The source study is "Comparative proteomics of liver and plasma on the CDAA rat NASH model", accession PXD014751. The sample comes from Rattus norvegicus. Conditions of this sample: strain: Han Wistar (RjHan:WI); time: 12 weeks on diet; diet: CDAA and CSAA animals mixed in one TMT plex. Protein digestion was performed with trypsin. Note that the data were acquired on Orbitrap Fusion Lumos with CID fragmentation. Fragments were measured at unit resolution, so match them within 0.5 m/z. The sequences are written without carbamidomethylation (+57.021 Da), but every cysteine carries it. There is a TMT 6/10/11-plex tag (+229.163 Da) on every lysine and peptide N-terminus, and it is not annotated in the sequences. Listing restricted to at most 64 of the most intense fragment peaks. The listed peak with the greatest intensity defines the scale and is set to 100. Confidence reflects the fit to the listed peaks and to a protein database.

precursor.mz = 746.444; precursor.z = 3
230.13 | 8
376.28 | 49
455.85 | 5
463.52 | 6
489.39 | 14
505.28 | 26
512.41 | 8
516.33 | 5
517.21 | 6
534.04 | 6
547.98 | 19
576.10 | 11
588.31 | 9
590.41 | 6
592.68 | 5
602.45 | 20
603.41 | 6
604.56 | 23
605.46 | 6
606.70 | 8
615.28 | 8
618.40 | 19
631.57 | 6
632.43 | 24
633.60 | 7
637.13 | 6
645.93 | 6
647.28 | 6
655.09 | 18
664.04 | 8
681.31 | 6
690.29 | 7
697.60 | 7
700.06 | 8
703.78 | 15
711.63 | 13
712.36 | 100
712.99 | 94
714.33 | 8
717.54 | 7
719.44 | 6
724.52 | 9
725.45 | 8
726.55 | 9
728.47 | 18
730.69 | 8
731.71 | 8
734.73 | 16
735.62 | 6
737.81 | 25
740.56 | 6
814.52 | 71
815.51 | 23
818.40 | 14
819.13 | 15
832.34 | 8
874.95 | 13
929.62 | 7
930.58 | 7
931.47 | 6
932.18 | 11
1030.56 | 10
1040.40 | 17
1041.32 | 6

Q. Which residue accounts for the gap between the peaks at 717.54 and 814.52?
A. The difference is 96.98, which corresponds to proline (P), residue mass 97.05.

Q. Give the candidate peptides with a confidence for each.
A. EGRQPILAITDPDIIK
Assignment confidence: high

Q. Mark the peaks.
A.
y1	376.28
y2	489.39
y3	602.45
y4	717.54
y5	814.52
y6	929.62
y7	1030.56
b6^2	455.85
b7^2	512.41
b8^2	547.98
b9^2	604.56
b10^2	655.09
b11^2	712.36
b13^2	818.40
b14^2	874.95
b10-18^2	645.93
y3 13C	603.41
y5 13C	815.51

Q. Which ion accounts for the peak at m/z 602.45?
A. The m/z 602.45 peak is y3, meaning the last 3 residues (IIK), charge 1+.